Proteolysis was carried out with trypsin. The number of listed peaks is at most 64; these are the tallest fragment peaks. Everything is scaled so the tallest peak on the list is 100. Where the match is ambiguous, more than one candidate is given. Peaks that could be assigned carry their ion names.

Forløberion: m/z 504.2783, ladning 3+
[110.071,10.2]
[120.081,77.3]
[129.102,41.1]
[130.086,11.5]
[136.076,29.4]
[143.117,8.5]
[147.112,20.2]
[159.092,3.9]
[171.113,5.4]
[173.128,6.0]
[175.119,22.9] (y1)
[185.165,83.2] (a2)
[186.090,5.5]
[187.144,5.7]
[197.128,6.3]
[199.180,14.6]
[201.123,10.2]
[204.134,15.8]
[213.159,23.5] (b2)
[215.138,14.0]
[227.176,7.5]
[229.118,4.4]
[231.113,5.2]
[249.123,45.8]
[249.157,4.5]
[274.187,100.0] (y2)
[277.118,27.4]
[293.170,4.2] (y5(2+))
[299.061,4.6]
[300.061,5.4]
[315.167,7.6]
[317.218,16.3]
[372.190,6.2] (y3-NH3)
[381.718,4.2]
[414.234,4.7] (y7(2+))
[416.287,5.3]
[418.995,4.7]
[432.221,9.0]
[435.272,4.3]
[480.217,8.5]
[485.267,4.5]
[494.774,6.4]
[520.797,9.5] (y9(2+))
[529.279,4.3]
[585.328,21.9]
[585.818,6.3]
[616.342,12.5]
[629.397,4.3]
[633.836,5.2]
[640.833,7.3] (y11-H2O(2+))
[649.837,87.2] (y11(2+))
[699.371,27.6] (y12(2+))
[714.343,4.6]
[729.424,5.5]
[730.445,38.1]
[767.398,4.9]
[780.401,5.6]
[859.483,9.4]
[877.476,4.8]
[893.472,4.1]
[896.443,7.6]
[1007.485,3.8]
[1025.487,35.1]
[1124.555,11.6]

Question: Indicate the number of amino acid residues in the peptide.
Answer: Peptide length = 13 residues.

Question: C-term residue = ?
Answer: R, arginine.

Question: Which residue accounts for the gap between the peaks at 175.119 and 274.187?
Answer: The match is valine (V): gap 99.068, residue mass 99.068.

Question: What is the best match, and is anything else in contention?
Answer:
* LVEEGRELPVDVR	confident
Apparently also in the isolation window: FETNVVIGK (2+, m/z 503.78): y1 147.112, y2 204.134, b2 277.118, y3 317.218, y4 416.287, y6 629.397, y7 730.445, y8 859.483